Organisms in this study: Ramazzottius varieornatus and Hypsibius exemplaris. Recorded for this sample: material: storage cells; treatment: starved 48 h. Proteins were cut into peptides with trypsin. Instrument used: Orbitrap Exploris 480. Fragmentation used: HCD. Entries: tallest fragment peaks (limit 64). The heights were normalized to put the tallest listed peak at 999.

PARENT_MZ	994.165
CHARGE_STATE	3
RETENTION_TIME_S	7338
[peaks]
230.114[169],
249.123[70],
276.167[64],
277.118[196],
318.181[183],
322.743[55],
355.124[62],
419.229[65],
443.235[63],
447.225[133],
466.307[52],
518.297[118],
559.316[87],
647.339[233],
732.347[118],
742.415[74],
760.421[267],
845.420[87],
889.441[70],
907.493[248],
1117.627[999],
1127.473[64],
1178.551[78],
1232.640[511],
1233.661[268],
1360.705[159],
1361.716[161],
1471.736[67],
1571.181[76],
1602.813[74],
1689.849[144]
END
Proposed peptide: AVFEPVVM[+15.9949]AM[+15.9949]ALSNQQDPLFLEEITR (99%)
Modifications: oxidation on M8 and oxidation on M10
Chemical formula: C132H210N32O42S2
Calculated monoisotopic mass: 2979.4722 Da
Matched intensity: 83%
From protein: Vitellogenin domain-containing protein (RvY_01091-1, A0A1D1UL60)
Order taken from the database: A1-F3, P5-V7, A9-A11, N14-Q15, P18-L19, E23-I24, T25-R26
Identified fragments:
  276.167 y(2) +TR
  518.297 y(4) +EI
  647.339 y(5) +E
  760.421 y(6) +L
  907.493 y(7) +F
  1117.627 y(9) +PL
  559.316 y(9)++
  1232.640 y(10) +D
  1360.705 y(11) +Q
  1602.813 y(13) +NQ
  1689.849 y(14) +S
  845.420 y(14)++
  318.181 b(3) +AVF
  447.225 b(4) +E
  742.415 b(7) +PVV
  889.441 b(8) +M[+15.9949]
  1178.551 b(11) +AM[+15.9949]A
  1471.736 y(12)-NH3
  419.229 a(4)
  249.123 internal-FE-CO
  277.118 internal-FE
  443.235 internal-PVVM[+15.9949]
  1361.716 y(11) M+1